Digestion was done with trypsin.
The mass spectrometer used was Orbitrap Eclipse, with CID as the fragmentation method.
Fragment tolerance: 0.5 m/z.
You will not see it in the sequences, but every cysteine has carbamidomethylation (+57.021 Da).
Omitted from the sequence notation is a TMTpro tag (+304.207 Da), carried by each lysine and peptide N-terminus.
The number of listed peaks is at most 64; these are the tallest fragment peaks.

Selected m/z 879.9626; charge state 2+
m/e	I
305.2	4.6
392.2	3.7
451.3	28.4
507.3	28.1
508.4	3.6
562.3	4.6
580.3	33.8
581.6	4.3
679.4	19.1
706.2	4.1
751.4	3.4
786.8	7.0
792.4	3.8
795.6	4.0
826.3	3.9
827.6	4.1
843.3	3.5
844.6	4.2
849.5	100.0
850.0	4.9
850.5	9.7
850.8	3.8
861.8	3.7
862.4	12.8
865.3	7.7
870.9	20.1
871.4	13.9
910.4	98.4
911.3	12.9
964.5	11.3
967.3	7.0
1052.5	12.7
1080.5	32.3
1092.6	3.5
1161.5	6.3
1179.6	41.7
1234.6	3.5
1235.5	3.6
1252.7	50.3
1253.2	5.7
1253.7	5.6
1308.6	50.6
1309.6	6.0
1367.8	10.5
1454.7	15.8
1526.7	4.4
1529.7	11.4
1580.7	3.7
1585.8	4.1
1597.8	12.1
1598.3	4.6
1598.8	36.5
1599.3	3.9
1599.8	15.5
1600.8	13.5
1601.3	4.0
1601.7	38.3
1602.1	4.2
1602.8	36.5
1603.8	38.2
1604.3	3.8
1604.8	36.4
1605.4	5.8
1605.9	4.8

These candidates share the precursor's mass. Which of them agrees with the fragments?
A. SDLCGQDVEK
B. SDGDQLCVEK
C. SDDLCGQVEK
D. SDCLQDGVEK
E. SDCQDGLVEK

E

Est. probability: 0.99
Fragment assignments:
- 392.2: b1
- 451.3: y1
- 507.3: b2
- 508.4: b2 isotope
- 562.3: y2-H2O
- 580.3: y2
- 679.4: y3
- 792.4: y4
- 849.5: y5
- 870.9: precursor-H2O^2+
- 910.4: b5
- 911.3: b5 isotope
- 964.5: y6
- 967.3: b6
- 1052.5: a7
- 1080.5: b7
- 1092.6: y7
- 1161.5: b8-H2O
- 1179.6: b8
- 1234.6: y8-H2O
- 1235.5: y8-NH3
- 1252.7: y8
- 1308.6: b9
- 1309.6: b9 isotope
- 1367.8: y9